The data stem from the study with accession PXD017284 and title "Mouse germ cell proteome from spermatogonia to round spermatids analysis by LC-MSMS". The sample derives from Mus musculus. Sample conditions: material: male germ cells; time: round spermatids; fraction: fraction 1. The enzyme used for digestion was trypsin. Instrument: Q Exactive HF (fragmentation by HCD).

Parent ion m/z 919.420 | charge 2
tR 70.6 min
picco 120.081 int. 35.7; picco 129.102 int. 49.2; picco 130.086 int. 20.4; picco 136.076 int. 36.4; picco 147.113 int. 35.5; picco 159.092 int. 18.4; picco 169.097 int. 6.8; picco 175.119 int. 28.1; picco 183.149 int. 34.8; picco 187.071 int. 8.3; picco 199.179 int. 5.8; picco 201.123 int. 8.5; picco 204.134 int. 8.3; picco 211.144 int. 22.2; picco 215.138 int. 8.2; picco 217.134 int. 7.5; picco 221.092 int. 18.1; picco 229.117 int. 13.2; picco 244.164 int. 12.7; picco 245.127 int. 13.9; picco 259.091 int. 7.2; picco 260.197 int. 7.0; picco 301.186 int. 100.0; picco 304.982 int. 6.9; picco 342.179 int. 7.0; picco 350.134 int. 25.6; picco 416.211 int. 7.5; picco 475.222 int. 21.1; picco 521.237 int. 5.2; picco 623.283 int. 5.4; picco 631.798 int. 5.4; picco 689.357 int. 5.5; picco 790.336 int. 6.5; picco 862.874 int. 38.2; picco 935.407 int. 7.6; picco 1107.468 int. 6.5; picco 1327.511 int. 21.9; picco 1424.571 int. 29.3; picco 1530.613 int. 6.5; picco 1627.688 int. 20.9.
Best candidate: LPPFFEGN(deam)GTETMDPGK
Assignment confidence: 95%
Chemical formula: C82H120N18O28S
Matched intensity: 58%
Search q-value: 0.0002
Protein match: Ribosomal oxygenase 2 (Riox2, Q8CD15)
Position in protein: 339-355
Taxon: Mus musculus
Order not shown by the fragments: P3-E6, G7-N8, G9-M13
Peak labels: immonium F (120.081); y1-H2O (129.102); y1-NH3 (130.086); y1 (147.113); a2 (183.149); internal EG (187.071); y2 (204.134); b2 (211.144); internal PF-CO (217.134); internal PF (245.127); y3 (301.186); internal PPF (342.179); y4 (416.211); internal PFFE (521.237); y16^2+ (862.874); y9 (935.407); y11 (1107.468); y15 (1627.688)